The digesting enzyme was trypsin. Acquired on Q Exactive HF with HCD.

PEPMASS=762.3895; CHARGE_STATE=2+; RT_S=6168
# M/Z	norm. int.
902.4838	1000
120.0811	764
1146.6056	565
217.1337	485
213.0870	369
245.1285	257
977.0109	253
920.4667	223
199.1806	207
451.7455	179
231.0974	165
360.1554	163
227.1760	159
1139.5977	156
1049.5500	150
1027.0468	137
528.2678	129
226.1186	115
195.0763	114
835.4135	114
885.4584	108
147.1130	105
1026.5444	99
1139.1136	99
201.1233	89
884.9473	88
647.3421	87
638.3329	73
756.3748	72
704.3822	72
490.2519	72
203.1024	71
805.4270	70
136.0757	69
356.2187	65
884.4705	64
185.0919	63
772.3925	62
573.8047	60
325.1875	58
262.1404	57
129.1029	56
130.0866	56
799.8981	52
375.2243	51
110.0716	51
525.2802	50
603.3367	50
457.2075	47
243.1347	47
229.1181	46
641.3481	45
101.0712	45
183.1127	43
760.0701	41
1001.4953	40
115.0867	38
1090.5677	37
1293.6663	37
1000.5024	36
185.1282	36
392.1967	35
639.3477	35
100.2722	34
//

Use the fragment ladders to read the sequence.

The precursor is at m/z 762.3895, its charge is 2+, and its neutral mass is 1522.764 Da.

y series, C-terminal end first, starting from the mass of water plus a proton (19.018):
y1 147.1130: +128.0952 = K
y2 262.1404: +115.0274 = D
y3 375.2243: +113.0839 = L/I
y4 490.2519: +115.0276 = D
y5 603.3367: +113.0848 = L/I
y6 704.3822: +101.0455 = T
y7 805.4270: +101.0448 = T
y8 902.4838: +97.0568 = P
y9 1049.5500: +147.0662 = F
y10 1146.6056: +97.0556 = P
y11 1293.6663: +147.0607 = F
Final y -> MH+: 230.11 = a gap that could be E + T, or M + V

Sequence with mass gaps: <gap 230.11>FPFPTTLDLDK. Any L could be I.

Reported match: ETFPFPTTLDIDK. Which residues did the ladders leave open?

The gap of 230.11 is ET, calculated 230.090.
Calculated mass 1522.756 Da; observed 1522.764 Da.

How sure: secure
Fragment ions: y1 +K 147.1130, y2 +D 262.1404, y3 +I 375.2243, y4 +D 490.2519, y5 +L 603.3367, y6 +T 704.3822, y7 +T 805.4270, y8 +P 902.4838, y8++ 451.7455, y9 +F 1049.5500, y9++ 525.2802, y10 +P 1146.6056, y10++ 573.8047, y11 +F 1293.6663, y11++ 647.3421, b2 +ET 231.0974, y1-H2O 129.1029, y1-NH3 130.0866, y8-H2O 884.4705, y8-NH3 885.4584, y11-H2O++ 638.3329, b2-H2O 213.0870, b3-H2O 360.1554, b4-H2O 457.2075, a2 203.1024, int. LD-CO 201.1233, int. FP-CO 217.1337, int. LD 229.1181, int. FP 245.1285, int. FPF 392.1967, int. PTTLD 528.2678, int. PTTLDI 641.3481, Imm-F 120.0811